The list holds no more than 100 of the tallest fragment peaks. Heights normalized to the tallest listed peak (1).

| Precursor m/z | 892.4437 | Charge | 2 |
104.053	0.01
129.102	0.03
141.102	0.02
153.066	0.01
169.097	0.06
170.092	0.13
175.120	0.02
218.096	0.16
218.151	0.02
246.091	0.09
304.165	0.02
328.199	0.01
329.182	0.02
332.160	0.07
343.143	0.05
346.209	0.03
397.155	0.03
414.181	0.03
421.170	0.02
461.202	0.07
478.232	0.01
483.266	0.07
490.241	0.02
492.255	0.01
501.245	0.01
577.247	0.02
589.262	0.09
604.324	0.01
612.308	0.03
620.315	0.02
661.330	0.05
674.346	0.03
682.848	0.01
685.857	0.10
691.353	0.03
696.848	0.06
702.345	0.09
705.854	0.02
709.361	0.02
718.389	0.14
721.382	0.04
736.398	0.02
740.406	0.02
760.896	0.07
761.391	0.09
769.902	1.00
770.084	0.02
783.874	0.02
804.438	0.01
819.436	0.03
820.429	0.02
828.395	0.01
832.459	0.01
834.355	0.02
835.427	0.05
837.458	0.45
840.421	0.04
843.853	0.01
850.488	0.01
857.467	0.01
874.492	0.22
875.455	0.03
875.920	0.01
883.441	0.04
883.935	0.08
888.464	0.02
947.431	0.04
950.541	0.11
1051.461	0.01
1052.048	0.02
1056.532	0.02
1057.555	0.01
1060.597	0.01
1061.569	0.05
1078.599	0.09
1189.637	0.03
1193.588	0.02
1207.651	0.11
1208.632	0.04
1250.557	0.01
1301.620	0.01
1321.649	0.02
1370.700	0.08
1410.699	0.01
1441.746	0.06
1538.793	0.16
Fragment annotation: 218.151 y2 +AK, 346.209 y3 +Q, 483.266 y4 +H, 612.308 y5 +E, 740.406 y6 +K, 837.458 y7 +P, 950.541 y8 +L, 1078.599 y9 +Q, 1207.651 y10 +E, 604.324 y10²⁺, 1370.700 y11 +Y, 685.857 y11²⁺, 1441.746 y12 +A, 721.382 y12²⁺, 1538.793 y13 +P, 769.902 y13²⁺, 835.427 y14²⁺ +M, 246.091 b2 +NM, 343.143 b3 +P, 414.181 b4 +A, 577.247 b5 +Y, 834.355 b7 +EQ, 947.431 b8 +L, 1301.620 b11 +PKE, 783.874 b13²⁺ +HQ, 129.102 y1-H2O, 328.199 y3-H2O, 329.182 y3-NH3, 820.429 y7-NH3, 1060.597 y9-H2O, 1061.569 y9-NH3, 1189.637 y10-H2O, 760.896 y13-H2O²⁺, 761.391 y13-NH3²⁺, 397.155 b4-NH3, 218.096 a2, 883.441 p-H2O²⁺, 883.935 p-NH3²⁺, 141.102 internal PA-CO, 169.097 internal PA, 332.160 internal PAY, 421.170 internal YEQ, 461.202 internal PAYE, 492.255 internal PKEH, 589.262 internal PAYEQ, 620.315 internal PKEHQ, 691.353 internal PKEHQA, 702.345 internal PAYEQL, 104.053 immonium M
Possible peptides:
- NMPAYEQLPKEHQAK (prob. 0.99)
Calculated mass: 1782.8723 Da; Precursor mass error: +0.3 ppm; Intensity explained: 76%; Cleavages seen: 13 of 14; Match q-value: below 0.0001; Protein match: Lipoprotein (Amuc_0897, B2UQJ5); Organism: Akkermansia muciniphila; Stretches of unproven order: A14-K15

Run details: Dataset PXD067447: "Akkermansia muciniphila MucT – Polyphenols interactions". The sample comes from Akkermansia muciniphila ATCC BAA-835. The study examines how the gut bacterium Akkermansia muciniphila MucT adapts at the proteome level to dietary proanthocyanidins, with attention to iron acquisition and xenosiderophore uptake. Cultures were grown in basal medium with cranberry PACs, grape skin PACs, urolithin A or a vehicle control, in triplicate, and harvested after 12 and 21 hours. Recorded for this sample: strain: MucT (ATCC BAA-835); material: cells; medium: basal medium; treatment: vehicle control; time: 21 h. For digestion, trypsin was used. Data were collected with HCD fragmentation on Orbitrap Exploris 480.